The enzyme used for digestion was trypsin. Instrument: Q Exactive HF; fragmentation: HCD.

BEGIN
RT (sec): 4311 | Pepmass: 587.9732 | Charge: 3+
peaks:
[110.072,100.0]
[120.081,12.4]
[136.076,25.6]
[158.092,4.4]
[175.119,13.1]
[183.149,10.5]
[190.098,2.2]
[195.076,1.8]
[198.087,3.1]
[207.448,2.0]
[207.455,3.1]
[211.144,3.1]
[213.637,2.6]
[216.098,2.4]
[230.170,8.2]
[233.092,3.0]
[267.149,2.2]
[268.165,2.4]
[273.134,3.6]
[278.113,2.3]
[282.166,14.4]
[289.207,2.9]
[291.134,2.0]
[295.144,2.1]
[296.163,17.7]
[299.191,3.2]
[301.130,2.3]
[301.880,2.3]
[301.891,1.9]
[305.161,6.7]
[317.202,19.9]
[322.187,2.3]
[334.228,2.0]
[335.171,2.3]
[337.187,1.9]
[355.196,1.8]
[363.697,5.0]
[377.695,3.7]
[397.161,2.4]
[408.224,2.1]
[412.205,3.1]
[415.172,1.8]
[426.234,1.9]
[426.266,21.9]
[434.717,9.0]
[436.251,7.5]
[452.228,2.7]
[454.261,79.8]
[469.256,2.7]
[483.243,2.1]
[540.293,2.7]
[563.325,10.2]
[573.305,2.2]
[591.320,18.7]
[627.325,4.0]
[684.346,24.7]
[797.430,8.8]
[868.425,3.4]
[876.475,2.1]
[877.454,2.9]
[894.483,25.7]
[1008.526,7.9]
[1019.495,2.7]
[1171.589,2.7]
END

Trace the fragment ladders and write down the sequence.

The uncharged mass of the precursor at m/z 587.9732 (3+) is 1760.898 Da.

Starting from water plus a proton (19.018), the y series reads from the C-terminus:
y1 175.119: +156.101 = R
y2 322.187: +147.068 = F
y3 469.256: +147.069 = F
y4 540.293: +71.037 = A
y5 627.325: +87.032 = S
y6 684.346: +57.021 = G
y7 797.430: +113.084 = L/I
y8 894.483: +97.053 = P
y9 1008.526: +114.043 = N
y10 1171.589: +163.063 = Y
Delta (MH+ - last y): 590.32 = a stretch that the mass alone does not identify

Start at 1.007 (a proton) and follow the b series from the N-terminus:
b1 317.202: +316.195 = S with the terminal +229.16
b2 454.261: +137.059 = H
b3 591.320: +137.059 = H
b5 868.425: +277.105 = a gap that could be N + Y

Peptide match [+229.1629]-SHHYNPLGSAFFR; calc. mass 1760.895 Da. Caveat: nothing in these steps tells L from I.

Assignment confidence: firm
Identified fragments:
- Imm-H, 110.07
- Imm-F, 120.08
- Imm-Y, 136.08
- y(1)-NH3, 158.09
- y(1), 175.12
- PL-CO internal, 183.15
- GSA-H2O internal, 198.09
- PL internal, 211.14
- GSA internal, 216.10
- intact tag, 230.17
- FF-CO internal, 267.15
- PLG internal, 268.17
- HY-CO internal, 273.13
- YN internal, 278.11
- a(1), 289.21
- FF internal, 295.14
- b(3)^2, 296.16
- HY internal, 301.13
- y(2)-NH3, 305.16
- b(1), 317.20
- y(2), 322.19
- PLGS internal, 355.20
- b(4)^2, 377.70
- HYN internal, 415.17
- PLGSA internal, 426.23
- a(2), 426.27
- b(5)^2, 434.72
- b(2)-H2O, 436.25
- y(3)-NH3, 452.23
- b(2), 454.26
- y(3), 469.26
- b(6)^2, 483.24
- y(4), 540.29
- a(3), 563.33
- b(3)-H2O, 573.31
- b(3), 591.32
- y(5), 627.33
- y(6), 684.35
- y(7), 797.43
- b(5), 868.43
- y(8)-H2O, 876.48
- y(8)-NH3, 877.45
- y(8), 894.48
- y(9), 1008.53
- y(10), 1171.59